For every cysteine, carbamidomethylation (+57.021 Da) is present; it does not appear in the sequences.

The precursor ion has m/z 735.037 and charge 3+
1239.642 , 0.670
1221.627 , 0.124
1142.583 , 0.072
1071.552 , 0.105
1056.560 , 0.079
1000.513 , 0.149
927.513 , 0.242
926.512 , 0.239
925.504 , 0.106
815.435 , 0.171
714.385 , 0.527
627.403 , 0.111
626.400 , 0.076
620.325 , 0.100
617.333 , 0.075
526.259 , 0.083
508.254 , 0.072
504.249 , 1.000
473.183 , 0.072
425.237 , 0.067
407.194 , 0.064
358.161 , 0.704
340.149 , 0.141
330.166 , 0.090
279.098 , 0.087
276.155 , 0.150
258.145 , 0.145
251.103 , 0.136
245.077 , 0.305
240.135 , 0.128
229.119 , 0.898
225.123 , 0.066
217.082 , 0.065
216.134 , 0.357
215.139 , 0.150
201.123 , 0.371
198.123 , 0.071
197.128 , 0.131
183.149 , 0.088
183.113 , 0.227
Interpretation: LDEIDYSKPAAGQTPLPMEK
How sure: 0.99
Modified residues: none
Calculated mass: 2202.0878 Da
Bond coverage: 12 of 19
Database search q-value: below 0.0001
From protein: succinate dehydrogenase (DPMN_021450, A0A9D4NM66)
Location: 194-213
Protein's organism: Dreissena polymorpha
Observed mass: 2202.089 Da
Marked peaks: 504.25 [y4]; 229.12 [b2]; 358.16 [b3]; 1239.64 [y12]; 714.39 [y6]; 201.12 [a2]; 216.13 [internal SK]; 245.08 [internal DE]; 815.44 [y7]; 276.16 [y2]; 1000.51 [y9]; 258.15 [y2-18]; 340.15 [b3-18]; 251.10 [internal YS]; 240.14 [internal PAA]; 1221.63 [y12-18]; 1071.55 [y10]; 620.33 [y12(2+)]; 330.17 [a3]; 279.10 [internal DY]; 526.26 [internal PAAGQT]; 617.33 [y5]; 1142.58 [y11]; 198.12 [internal SK-18]; 217.08 [internal DE-28]; 407.19 [y3]

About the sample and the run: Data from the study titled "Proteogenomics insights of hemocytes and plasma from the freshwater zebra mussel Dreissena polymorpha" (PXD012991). Sample: Dreissena polymorpha. The digestion used trypsin. These spectra were measured on Q Exactive.